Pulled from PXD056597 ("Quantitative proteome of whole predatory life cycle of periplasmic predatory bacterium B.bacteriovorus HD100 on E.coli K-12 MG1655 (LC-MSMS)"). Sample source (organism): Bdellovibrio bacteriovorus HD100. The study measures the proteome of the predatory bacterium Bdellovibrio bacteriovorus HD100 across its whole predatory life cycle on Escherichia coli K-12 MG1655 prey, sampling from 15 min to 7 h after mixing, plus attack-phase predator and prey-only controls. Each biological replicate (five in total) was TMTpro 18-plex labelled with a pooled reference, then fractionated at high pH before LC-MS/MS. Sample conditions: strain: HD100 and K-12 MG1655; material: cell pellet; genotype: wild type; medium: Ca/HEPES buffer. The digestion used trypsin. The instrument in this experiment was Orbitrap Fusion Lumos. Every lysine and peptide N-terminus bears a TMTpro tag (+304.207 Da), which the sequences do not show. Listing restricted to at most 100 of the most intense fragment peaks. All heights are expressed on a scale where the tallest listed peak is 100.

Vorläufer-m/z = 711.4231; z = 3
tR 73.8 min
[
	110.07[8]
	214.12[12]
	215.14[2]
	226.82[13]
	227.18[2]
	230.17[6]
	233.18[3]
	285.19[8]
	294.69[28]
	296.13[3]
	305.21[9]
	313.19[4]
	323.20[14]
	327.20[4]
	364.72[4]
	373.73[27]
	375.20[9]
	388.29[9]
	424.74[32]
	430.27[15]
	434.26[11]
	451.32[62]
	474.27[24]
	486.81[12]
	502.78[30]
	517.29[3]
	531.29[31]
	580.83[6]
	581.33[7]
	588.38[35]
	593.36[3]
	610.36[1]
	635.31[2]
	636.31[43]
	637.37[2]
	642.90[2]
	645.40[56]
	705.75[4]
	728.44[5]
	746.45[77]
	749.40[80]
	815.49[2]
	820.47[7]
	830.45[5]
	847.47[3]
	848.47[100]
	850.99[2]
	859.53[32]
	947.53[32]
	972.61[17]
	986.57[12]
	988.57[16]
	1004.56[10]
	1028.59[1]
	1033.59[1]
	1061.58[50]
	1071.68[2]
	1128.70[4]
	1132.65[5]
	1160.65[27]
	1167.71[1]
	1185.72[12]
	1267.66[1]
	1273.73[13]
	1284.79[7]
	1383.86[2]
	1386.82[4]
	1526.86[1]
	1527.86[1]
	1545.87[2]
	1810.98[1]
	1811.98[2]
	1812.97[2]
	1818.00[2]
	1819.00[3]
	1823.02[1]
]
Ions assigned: 110.07: H immonium, 214.12: int. VGG, 215.14: int. IT, 227.18: int. LI, 294.69: y2(2+), 296.13: int. TGH, 305.21: tag ion, 313.19: int. VVGG, 323.20: y3(2+), 327.20: int. GGVL, 364.72: y4-18(2+), 373.73: y4(2+), 430.27: y5(2+), 434.26: b1, 451.32: y1, 486.81: y6(2+), 588.38: y2, 593.36: y9(2+), 636.31: b3, 642.90: y10(2+), 645.40: y3, 705.75: prec-17(3+), 728.44: y4-18, 746.45: y4, 749.40: b4, 820.47: a5, 830.45: b5-18, 848.47: b5, 859.53: y5, 947.53: b6, 972.61: y6, 1004.56: b7, 1033.59: a8, 1061.58: b8, 1071.68: y7, 1128.70: y8, 1132.65: a9, 1160.65: b9, 1167.71: y9-18, 1185.72: y9, 1273.73: b10, 1284.79: y10, 1383.86: y11, 1386.82: b11
Candidates, best first:
1. ESDLVVGGVLITGHK 99%
Calculated monoisotopic mass: 2131.2498 Da
Share of listed intensity explained: 78%
Protein match: Alanine dehydrogenase (alaDH, Q6MKC3)
Location: 231-245
Organism: Bdellovibrio bacteriovorus
Order not shown by the fragments: S2-D3